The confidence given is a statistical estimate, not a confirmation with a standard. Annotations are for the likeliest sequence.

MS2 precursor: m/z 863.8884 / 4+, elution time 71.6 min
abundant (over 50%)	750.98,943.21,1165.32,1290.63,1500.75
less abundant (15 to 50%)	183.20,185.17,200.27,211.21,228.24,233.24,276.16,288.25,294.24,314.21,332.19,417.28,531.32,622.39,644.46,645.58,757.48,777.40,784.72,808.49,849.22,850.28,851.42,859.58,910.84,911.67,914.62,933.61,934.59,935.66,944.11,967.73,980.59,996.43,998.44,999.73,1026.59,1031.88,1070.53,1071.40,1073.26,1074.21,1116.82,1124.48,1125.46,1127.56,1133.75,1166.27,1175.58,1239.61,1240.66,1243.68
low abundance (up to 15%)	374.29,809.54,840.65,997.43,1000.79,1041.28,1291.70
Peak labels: 294.24 [y2], 1239.61 [y10], 914.62 [y16(2+)], 943.21 [y17(2+)], 999.73 [y18(2+)], 1073.26 [y19(2+)], 1116.82 [y20(2+)], 1165.32 [y21(2+)], 777.40 [y21(3+)], 996.43 [b6], 1124.48 [b7], 276.16 [y2-18], 849.22 [y15(2+) or b5], 1290.63 [b9-18 or b21(2+)], 859.58 [p-18(4+)], 997.43 [b6 M+1], 1125.46 [b7 M+1]
Peptide matches:
#1 C[Glutathione]PETLFQPSFIGMESAGIHETTYNSIM[Oxidation]K (fairly high, 85%)
#2 something else (very low, 15%)
Mods: glutathionylation on C1 and oxidation on M27; Chemical formula: C148H226N36O51S4; Calculated mass: 3451.5081 Da; Bond coverage: 9 of 27; Neutral mass: 3451.524 Da

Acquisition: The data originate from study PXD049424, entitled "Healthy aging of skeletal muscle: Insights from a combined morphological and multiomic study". Sampled organism(s): Homo sapiens. Sample details: material: skeletal muscle biopsy; clinical group: healthy (no neuromuscular disorder); extract: whole tissue protein lysate, tryptic digest. Proteolysis was carried out with trypsin. Spectra were acquired by HCD fragmentation; the instrument was Orbitrap Fusion Lumos. Fragment m/z values are accurate only to about 0.5.